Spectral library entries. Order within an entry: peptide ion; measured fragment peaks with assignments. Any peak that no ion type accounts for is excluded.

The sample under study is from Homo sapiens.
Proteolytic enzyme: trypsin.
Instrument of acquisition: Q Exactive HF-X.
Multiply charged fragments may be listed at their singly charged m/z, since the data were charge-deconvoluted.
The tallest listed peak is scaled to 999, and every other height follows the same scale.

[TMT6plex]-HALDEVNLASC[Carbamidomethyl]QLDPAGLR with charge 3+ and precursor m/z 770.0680
110.071		58 H immonium
175.119		132 y1
230.170		351 cleaved tag
367.229		90 b1
438.267		106 b2
496.288		69 y5-NH3
513.315		999 y5
551.352		96 b3
561.312		55 b8 2+
628.342		86 y6
666.378		434 b4
741.426		59 y7
767.426		113 a5
795.421		748 b5
866.494		89 a6
869.486		50 y8
894.490		279 b6
1008.532		478 b7
1029.515		49 y9
1116.547		146 y10
1187.585		81 y11
Certainty: almost certain

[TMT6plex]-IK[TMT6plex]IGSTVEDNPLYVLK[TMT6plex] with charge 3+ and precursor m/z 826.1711
136.076		43 Y immonium
183.149		91 PL-CO internal
211.144		87 PL internal
230.170		342 cleaved tag
315.259		45 a1
343.254		89 b1
374.207		74 PLY internal
376.276		405 y1
489.360		439 y2
588.428		349 y3
700.512		96 b2
751.492		467 y4
785.601		37 a3
813.596		68 b3
864.575		94 y5
870.617		41 b4
929.654		37 a5
957.649		105 b5
961.629		203 y6
1030.702		117 a6
1040.686		49 b6-H2O
1058.698		272 b6
1129.771		94 a7
1139.756		36 b7-H2O
1157.766		173 b7
1258.813		59 a8
1286.808		213 b8
1383.825		44 b9-H2O
1401.835		814 b9
1487.883		105 a10
1498.855		198 b10-NH3
1515.878		999 b10
1612.931		158 b11
1708.990		86 b12-NH3
1726.015		101 b12
Certainty: almost certain

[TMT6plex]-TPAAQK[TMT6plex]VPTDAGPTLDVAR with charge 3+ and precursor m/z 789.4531
175.119		136 y1
230.170		292 cleaved tag
303.222		75 a1
331.218		195 b1
345.224		189 y3
570.344		29 b4
725.451		63 PAAQK[TMT6plex] internal
824.521		44 PAAQK[TMT6plex]V internal
828.456		32 y8
899.494		239 y9
1055.662		236 b6
1126.735		104 a7
1154.730		276 b7
1212.623		317 y12
1467.858		149 b10
1538.899		31 b11
1595.913		42 b12
2022.131		76 b16
2036.135		196 y18
2366.346		999 precursor
Certainty: almost certain